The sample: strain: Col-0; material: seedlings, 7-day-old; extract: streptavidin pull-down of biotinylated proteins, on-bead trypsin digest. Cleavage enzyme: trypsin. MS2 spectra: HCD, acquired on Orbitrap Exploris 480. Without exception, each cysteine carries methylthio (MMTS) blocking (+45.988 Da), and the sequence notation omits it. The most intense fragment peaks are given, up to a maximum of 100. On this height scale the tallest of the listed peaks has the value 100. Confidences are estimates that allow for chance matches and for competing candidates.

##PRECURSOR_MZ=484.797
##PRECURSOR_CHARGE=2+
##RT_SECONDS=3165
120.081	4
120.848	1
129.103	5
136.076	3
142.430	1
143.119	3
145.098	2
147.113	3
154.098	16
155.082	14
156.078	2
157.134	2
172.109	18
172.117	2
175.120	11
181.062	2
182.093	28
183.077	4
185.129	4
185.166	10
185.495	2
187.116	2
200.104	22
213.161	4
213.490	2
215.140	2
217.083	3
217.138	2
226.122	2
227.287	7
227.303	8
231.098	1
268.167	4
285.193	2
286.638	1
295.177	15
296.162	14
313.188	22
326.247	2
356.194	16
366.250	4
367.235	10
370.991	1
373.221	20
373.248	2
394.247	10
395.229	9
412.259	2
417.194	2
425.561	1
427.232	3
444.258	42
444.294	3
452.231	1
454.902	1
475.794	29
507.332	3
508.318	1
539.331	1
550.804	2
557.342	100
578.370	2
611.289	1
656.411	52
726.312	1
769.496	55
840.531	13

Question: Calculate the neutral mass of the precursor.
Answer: Take the m/z, subtract 1.00728, multiply what remains by 2, and you get 967.579 Da.

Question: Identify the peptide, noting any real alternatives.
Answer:
  QALVLAPTR (99%)

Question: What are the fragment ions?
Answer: int(AL-CO) = 157.134, a2 = 172.109, y1 = 175.120, b2-H2O = 182.093, b2-NH3 = 183.077, int(AL) = 185.129, int(LV-CO) = 185.166, b2 = 200.104, int(LV) = 213.161, a3 = 285.193, b3-H2O = 295.177, b3-NH3 = 296.162, b3 = 313.188, int(LVL) = 326.247, y3-NH3 = 356.194, y3 = 373.221, b4-H2O = 394.247, b4-NH3 = 395.229, b4 = 412.259, y4-NH3 = 427.232, y4 = 444.258, p-H2O++ = 475.794, b5-H2O = 507.332, b5-NH3 = 508.318, y5-H2O = 539.331, y5 = 557.342, b6-H2O = 578.370, y6 = 656.411, y7 = 769.496, y8 = 840.531

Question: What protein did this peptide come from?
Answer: Eukaryotic initiation factor 4A-1 (EIF4A1, P41376), residues 109 to 117 (shared; other genes: 7).

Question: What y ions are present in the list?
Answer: y1, y3, y4, y5, y6, y7 and y8.